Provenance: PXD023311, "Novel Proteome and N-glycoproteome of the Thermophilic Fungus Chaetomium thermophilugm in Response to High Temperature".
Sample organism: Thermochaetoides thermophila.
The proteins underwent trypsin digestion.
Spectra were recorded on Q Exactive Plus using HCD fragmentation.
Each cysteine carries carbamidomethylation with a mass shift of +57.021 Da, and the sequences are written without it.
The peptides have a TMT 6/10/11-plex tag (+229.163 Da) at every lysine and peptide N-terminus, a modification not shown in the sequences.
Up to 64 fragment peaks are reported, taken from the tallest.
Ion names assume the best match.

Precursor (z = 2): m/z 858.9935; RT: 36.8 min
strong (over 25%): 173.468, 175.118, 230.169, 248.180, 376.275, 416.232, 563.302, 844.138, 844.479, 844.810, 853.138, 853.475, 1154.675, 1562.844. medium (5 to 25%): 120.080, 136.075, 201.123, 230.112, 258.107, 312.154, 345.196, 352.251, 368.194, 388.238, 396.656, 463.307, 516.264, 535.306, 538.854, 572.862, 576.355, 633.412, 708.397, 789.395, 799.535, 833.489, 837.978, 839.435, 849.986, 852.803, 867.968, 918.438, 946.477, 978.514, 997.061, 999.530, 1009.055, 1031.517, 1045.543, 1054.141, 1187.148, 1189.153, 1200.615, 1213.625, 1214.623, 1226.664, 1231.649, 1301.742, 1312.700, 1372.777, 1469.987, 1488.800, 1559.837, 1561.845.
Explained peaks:
ion	m/z
y10	1154.675
cleaved tag	230.169
b3	563.302
b2	416.232
y1	175.118
y12	1372.777
imm(F)	120.080
parent-H2O^2	849.986
b1	345.196
a3	535.306
b6	918.438
y11	1301.742
a2	388.238
b9-H2O M+1	1214.623
y7	799.535
b9-H2O	1213.625
b7	1031.517
b5	789.395
b10-H2O	1312.700
Peptide: DAFPEELLSVVLR (prob. 90%)
Mods: only the fixed ones | Formula: C76[13C]4H130N17[15N]O23 | Calculated monoisotopic mass: 1715.9661 Da | Error: +3.7 ppm | Bond coverage: 7 of 12 | Organism: Chaetomium thermophilum | Precursor neutral mass: 1715.972 Da